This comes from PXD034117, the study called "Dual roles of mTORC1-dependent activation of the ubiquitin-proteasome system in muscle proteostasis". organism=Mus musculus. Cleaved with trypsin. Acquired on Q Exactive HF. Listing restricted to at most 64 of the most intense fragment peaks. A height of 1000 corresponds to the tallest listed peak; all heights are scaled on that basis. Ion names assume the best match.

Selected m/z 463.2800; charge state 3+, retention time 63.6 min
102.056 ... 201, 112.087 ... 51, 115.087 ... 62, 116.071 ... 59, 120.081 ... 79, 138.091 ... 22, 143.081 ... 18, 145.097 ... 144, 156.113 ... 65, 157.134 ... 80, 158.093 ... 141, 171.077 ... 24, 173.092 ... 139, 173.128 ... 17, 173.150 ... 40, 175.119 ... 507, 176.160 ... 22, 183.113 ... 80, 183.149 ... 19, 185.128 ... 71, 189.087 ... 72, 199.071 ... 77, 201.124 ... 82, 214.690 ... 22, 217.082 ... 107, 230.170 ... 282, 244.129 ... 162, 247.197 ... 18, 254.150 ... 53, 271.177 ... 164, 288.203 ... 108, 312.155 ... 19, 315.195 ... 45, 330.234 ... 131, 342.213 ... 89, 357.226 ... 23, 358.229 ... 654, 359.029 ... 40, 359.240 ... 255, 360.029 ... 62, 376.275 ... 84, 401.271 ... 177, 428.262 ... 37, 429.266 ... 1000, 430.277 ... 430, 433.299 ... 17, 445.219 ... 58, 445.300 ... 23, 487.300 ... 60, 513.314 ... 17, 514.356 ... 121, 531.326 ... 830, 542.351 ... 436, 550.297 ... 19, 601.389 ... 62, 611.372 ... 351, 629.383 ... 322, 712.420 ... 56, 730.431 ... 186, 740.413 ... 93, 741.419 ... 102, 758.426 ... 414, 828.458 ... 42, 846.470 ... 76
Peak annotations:
102.056 → immonium E
112.087 → immonium R-NH3
115.087 → internal AA-CO
143.081 → internal AA
145.097 → internal TA-CO
157.134 → internal AL-CO
158.093 → y1-NH3+
173.092 → internal TA
173.128 → internal LS-CO
175.119 → y1+
183.113 → internal LS-H2O
185.128 → internal AL
189.087 → internal SE-CO
199.071 → internal SE-H2O
201.124 → internal LS
217.082 → internal SE
230.170 → intact tag
244.129 → internal TAA
271.177 → y2-NH3+
288.203 → y2+
330.234 → a1+
342.213 → y3-NH3+
358.229 → b1+
359.240 → y3+
401.271 → a2+
429.266 → b2+
430.277 → y4+
513.314 → y5-H2O+
514.356 → a3+
531.326 → y5+
542.351 → b3+
601.389 → a4+
611.372 → b4-H2O+
629.383 → b4+
730.431 → a5+
740.413 → b5-H2O+
741.419 → y7-H2O+
758.426 → b5+
828.458 → y8-H2O+
846.470 → y8+
Peptide candidates: {"(+229.16)-QALSEVTAALR": "fairly confident, 90%"}
Modifications: a TMT 6/10/11-plex tag on the N-terminus
Formula: C57[13C]4H107N16[15N]O19
Calculated mass: 1386.8034 Da
Error: +10.7 ppm
Intensity explained: 90%
Bond coverage: 10 of 10
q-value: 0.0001
Source protein: Stromal interaction molecule 1 (Stim1, P70302)
Location: 414-424